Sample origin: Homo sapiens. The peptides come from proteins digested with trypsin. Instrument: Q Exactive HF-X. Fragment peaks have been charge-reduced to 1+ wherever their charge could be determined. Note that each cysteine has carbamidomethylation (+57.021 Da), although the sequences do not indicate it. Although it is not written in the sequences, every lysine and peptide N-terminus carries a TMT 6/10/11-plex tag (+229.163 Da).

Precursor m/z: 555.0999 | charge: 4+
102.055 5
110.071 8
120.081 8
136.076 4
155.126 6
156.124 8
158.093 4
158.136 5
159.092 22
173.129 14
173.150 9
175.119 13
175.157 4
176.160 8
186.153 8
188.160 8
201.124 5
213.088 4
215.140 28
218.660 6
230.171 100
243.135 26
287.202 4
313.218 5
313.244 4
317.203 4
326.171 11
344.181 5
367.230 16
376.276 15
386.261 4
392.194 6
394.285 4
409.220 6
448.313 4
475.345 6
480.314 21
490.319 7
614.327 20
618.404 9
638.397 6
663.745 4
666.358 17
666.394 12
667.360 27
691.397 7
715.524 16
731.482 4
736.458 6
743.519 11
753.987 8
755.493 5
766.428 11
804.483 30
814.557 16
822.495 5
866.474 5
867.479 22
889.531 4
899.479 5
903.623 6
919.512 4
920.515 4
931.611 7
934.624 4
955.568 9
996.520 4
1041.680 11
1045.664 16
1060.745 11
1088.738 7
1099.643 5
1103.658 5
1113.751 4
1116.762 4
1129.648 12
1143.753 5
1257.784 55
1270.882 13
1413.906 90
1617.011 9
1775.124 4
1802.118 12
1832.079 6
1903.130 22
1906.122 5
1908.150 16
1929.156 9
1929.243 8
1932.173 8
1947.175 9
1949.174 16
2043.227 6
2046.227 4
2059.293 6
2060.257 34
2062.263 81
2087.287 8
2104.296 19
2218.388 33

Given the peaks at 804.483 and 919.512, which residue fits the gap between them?
The gap comes to 115.029. The residue that fits is aspartate (D), residue mass 115.027.

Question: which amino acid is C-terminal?
Leucine or isoleucine (L/I).

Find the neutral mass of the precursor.
M = (m/z − 1.00728) × 4 = 2216.370 Da.

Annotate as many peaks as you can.
618.404 is y3 +KEL, 804.483 is y4 +W, 919.512 is y5 +D, 1129.648 is y7 +PI, 317.203 is b1 +S, 731.482 is b3 +GK, 1088.738 is b4 +K, 1413.906 is b7 +PID, 243.135 is y2-H2O, 1060.745 is a4, 102.055 is imm(E), 159.092 is imm(W), 230.171 is tag ion, 920.515 is y5 isotope

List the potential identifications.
{"SGKKPIDWKEL": "99%"}